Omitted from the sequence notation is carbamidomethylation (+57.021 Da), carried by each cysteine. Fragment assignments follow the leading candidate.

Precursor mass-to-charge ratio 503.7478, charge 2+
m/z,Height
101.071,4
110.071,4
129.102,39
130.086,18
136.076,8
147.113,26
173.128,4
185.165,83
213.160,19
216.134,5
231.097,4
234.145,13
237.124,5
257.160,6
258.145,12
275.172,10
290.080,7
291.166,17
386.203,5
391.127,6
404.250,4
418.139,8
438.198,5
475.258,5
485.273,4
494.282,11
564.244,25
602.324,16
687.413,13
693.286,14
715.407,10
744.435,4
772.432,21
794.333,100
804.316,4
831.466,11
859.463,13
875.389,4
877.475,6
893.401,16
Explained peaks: 147.113 is y_1 +K, 275.172 is y_2 +Q, 564.244 is y_4 +CE, 693.286 is y_5 +E, 794.333 is y_6 +T, 893.401 is y_7 +V, 213.160 is b_2 +LV, 129.102 is y_1-H2O, 130.086 is y_1-NH3, 257.160 is y_2-H2O, 258.145 is y_2-NH3, 386.203 is y_3-H2O, 875.389 is y_7-H2O, 438.198 is y_7-H2O 2+, 185.165 is a_2, 231.097 is internal TE, 290.080 is internal EC, 391.127 is internal TEC, 418.139 is internal CEQ, 101.071 is Q immonium
First choice: LVTECEQK, 99%
Elemental formula: C41H71N11O16S; Mass error: +0.9 ppm; Explained intensity: 69%; Cleavages seen: 6 of 7; Species: Homo sapiens; Order taken from the database: C5-E6
Another precursor seems to contribute: RLGSSTLGSK/2 at m/z 503.29, with 234.145 is y_2, 291.166 is y_3, 404.250 is y_4, 602.324 is b_6, 715.407 is b_7, 772.432 is b_8, 859.463 is b_9

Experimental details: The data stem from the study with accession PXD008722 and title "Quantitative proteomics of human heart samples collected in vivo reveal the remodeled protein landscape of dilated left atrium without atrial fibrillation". Organism of origin: Homo sapiens. Sample details: material: right atrium biopsy; clinical group: mitral valve regurgitation; fraction: 7. The protease here was trypsin. Spectra were acquired by HCD fragmentation; the instrument was Q Exactive.